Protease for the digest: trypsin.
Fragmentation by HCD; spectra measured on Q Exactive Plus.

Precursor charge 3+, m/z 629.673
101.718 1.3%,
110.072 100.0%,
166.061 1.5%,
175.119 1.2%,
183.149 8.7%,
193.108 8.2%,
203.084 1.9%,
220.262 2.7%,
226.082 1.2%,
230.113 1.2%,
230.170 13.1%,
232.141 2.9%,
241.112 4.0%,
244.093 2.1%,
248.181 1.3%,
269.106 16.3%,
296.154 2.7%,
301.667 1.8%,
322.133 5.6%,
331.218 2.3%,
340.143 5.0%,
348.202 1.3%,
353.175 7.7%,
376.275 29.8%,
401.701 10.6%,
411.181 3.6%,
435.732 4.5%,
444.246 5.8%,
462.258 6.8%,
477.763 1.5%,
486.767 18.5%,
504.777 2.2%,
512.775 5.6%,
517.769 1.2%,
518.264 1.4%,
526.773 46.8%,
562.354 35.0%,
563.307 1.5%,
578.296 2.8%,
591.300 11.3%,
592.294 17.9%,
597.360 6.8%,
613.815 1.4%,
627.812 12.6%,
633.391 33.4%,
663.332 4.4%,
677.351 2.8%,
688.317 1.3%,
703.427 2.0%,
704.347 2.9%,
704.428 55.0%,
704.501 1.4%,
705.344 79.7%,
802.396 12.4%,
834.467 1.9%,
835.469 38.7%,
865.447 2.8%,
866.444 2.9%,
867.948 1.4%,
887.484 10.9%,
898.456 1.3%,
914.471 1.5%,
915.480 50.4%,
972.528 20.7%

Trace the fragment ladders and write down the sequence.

With a charge of 3+, the precursor at m/z 629.673 amounts to 1885.997 Da as a neutral molecule.

y ions read from the C-terminal end; the starting point is water plus a proton (19.018):
y1 376.275: +357.257 = K(+229.16)
y2 562.354: +186.079 = W
y3 633.391: +71.037 = A
y4 704.428: +71.037 = A
y5 835.469: +131.041 = M
y6 972.528: +137.059 = H
From the end of the y ladder to the whole peptide (MH+): 914.48 = a gap (residues unknown)

For the b series, read from the N-terminus and start from a proton (1.007):
b1 331.218: +330.211 = T with the terminal +229.16
b2 462.258: +131.040 = M
b3 591.300: +129.042 = E
b4 705.344: +114.044 = N
b5 802.396: +97.052 = P
b6 915.480: +113.084 = L/I

The matched sequence, [+229.1629]-TMENPIHMAAWK[+229.1629], has a theoretical mass of 1885.995 Da. The steps do not tell L from I, so the letters chosen there are not shown by the ladders.

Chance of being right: 99%
What each peak is:
immonium H: 110.072
internal MA: 203.084
internal EN-H2O: 226.082
whole tag: 230.170
internal HM-CO: 241.112
internal EN: 244.093
internal HM: 269.106
b1: 331.218
internal HMA: 340.143
internal PIH: 348.202
y1: 376.275
internal HMAA: 411.181
b2-H2O: 444.246
b2: 462.258
y6++: 486.767
b7-H2O++: 517.769
b7-NH3++: 518.264
b7++: 526.773
y2: 562.354
a3: 563.307
b3: 591.300
b8++: 592.294
b9++: 627.812
y3: 633.391
b10++: 663.332
a4: 677.351
b4-NH3: 688.317
y4: 704.428
b4: 705.344
b5: 802.396
y5: 835.469
a6: 887.484
b6-NH3: 898.456
b6: 915.480
y6: 972.528